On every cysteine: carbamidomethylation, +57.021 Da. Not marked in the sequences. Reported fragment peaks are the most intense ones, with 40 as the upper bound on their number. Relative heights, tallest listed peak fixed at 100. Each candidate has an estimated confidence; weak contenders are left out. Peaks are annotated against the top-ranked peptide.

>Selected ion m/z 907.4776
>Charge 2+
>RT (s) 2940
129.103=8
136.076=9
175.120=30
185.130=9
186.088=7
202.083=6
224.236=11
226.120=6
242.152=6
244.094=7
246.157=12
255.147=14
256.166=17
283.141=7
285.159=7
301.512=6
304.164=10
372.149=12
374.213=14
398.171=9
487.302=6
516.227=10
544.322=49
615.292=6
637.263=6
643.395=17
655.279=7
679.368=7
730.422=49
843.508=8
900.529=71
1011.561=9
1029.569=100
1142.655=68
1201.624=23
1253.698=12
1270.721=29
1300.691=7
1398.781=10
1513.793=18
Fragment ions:
175.120: y1
246.157: y2
374.213: y3
487.302: y4
544.322: y5
643.395: y6
730.422: y7
843.508: y8
900.529: y9
1029.569: y10
1142.655: y11
1270.721: y12
1398.781: y13
1513.793: y14
202.083: b3
1011.561: y10-H2O
1253.698: y12-NH3
283.141: b4-H2O
398.171: b5-H2O
655.279: b7-NH3
242.152: internal QI
244.094: internal DQ
Top hit: GGSVDQQIEGLSVGLQAR
Estimated confidence: 99%
Modified residues: none
Elemental formula: C75H128N24O28
Calculated monoisotopic mass: 1812.9330 Da
Intensity explained: 76%
Bonds covered: 15 of 17
Source protein: Sporulation protein (OGH68_07775, A0ABY6I316)
Specificity: one end was not made by the enzyme

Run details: Organism of origin: Streptomyces peucetius subsp. caesius. The protein sample was treated with trypsin for digestion. For these measurements the instrument was Q Exactive HF and fragmentation was done by HCD.